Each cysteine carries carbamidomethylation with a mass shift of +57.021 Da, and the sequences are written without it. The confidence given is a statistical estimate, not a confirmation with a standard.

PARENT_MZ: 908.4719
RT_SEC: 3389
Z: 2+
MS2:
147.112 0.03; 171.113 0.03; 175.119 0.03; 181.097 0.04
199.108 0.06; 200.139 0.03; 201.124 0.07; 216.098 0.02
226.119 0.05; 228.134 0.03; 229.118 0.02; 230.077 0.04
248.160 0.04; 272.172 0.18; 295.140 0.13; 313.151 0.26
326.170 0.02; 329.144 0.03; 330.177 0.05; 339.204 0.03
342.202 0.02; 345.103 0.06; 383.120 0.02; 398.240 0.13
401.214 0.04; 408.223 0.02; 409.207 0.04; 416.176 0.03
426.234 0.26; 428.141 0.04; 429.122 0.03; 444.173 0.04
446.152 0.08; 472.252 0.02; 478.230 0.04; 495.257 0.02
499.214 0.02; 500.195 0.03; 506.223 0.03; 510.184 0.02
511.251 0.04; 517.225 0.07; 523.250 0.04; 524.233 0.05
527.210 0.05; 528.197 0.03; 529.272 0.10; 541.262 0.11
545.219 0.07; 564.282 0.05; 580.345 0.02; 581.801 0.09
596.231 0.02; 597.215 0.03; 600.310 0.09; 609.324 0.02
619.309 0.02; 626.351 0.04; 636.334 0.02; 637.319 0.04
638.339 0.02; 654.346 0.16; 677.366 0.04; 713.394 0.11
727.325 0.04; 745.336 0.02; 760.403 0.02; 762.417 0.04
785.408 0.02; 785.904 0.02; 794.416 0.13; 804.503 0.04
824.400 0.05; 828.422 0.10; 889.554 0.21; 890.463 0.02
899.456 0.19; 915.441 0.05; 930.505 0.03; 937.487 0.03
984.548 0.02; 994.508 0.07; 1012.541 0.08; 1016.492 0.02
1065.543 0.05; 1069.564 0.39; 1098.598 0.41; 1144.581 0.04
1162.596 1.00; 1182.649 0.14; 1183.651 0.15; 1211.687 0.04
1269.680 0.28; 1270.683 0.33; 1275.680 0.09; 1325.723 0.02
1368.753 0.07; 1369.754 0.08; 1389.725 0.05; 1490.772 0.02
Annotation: y1 147.112; a2 201.124; PAG internal 226.119; b2 229.118; y2 248.160; PTN-H2O internal 295.140; PTN internal 313.151; b3 326.170; LPAG internal 339.204; b4-H2O 409.207; LPTN internal 426.234; b5-H2O 523.250; b5-NH3 524.233; b5 541.262; y5 564.282; y11++ 581.801; a6 626.351; b6-H2O 636.334; b6-NH3 637.319; y12++ 638.339; b6 654.346; y6 677.366; y7-CH4SO 760.403; y15-CH4SO++ 762.417; y15-H2O++ 785.408; y15-NH3++ 785.904; y15++ 794.416; y7 824.400; y9-CH4SO 930.505; y8 937.487; y9 994.508; y10 1065.543; y11-CH4SO 1098.598; y11-H2O 1144.581; y11 1162.596; y12-CH4SO 1211.687; y12 1275.680; y13-CH4SO 1325.723; y13 1389.725; y14 1490.772
Best candidate: DLPTNLPAGLM[Oxidation]LGCVTK
Probability: 99%
Mods: oxidation on M11
Molecular formula: C78H134N20O25S2
Calculated monoisotopic mass: 1814.9270 Da
Precursor error: +1.2 ppm
From protein: Porphobilinogen deaminase (hemC, P73660)
Position in protein: 88-104
Species: Synechocystis sp.
Residues whose order the peaks leave open: D1-L2, G13-V15

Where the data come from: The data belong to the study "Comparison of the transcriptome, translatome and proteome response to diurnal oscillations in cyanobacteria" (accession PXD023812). Biological source: Synechocystis sp. PCC 6803 substr. GT-I. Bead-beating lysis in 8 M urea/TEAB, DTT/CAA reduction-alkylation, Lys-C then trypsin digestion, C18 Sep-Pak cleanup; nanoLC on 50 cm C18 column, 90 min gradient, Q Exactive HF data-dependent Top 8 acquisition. The sample: strain: PCC 6803 substrain GT-I; material: cells; medium: BG-11; setting: turbidostat photobioreactor, artificial day-night light regime, 7% CO2. The peptides come from proteins digested with trypsin. Tandem mass spectra were obtained on Q Exactive HF by means of HCD fragmentation.